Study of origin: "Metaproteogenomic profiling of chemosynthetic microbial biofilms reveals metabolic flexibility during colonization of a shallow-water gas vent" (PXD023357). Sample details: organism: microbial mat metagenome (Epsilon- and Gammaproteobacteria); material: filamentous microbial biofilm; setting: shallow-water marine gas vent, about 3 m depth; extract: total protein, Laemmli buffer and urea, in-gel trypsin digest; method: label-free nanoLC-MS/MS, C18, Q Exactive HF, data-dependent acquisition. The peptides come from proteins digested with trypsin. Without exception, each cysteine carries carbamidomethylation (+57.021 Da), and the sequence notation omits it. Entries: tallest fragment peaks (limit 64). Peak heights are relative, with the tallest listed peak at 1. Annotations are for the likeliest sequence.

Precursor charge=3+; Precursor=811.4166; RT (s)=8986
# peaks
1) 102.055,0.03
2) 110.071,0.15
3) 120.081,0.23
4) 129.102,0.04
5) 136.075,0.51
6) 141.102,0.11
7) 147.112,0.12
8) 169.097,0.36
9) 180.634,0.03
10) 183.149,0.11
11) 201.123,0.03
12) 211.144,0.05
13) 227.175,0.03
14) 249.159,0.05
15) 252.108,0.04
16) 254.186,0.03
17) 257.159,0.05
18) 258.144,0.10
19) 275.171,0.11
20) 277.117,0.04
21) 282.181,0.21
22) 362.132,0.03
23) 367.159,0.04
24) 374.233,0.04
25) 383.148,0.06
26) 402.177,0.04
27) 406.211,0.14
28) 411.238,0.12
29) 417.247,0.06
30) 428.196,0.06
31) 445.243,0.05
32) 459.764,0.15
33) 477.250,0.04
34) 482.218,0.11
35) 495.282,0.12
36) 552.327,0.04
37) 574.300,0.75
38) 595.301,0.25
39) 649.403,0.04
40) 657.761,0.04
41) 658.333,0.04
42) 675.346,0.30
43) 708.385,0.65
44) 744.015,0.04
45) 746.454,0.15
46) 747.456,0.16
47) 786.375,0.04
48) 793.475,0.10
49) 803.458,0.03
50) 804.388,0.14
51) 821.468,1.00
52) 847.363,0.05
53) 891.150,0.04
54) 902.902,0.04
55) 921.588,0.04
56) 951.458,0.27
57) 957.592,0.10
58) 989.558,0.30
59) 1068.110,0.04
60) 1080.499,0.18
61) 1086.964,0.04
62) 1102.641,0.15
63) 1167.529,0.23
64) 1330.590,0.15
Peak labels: 102.055 imm. E; 110.071 imm. H; 120.081 imm. F; 129.102 y1-H2O; 136.075 imm. Y; 141.102 int PA-CO; 147.112 y1; 169.097 int PA; 183.149 int LP-CO; 211.144 int LP; 227.175 int LL; 252.108 b2; 257.159 y2-H2O; 258.144 y2-NH3; 275.171 y2; 277.117 int EF; 282.181 int LPA; 383.148 b3; 406.211 y3; 411.238 b7 2+; 428.196 int PAMQ; 445.243 int PALY; 459.764 b8 2+; 477.250 y4; 482.218 b4; 495.282 b9 2+; 574.300 y5; 595.301 b5; 675.346 y6; 708.385 b6; 786.375 y7-H2O; 793.475 a7; 803.458 b7-H2O; 804.388 y7; 821.468 b7; 951.458 y8; 989.558 b9; 1080.499 y9; 1102.641 b10; 1167.529 y10; 1330.590 y11
Top hit: HNMVLLLPALYSEFETPAMQK
Reliability: confident
Modifications: none | Formula: C111H174N26O31S2 | Monoisotopic mass: 2431.2280 Da | Error: -0.0 ppm | Backbone bonds with an ion: 19 of 20 | Measured neutral mass: 2431.228 Da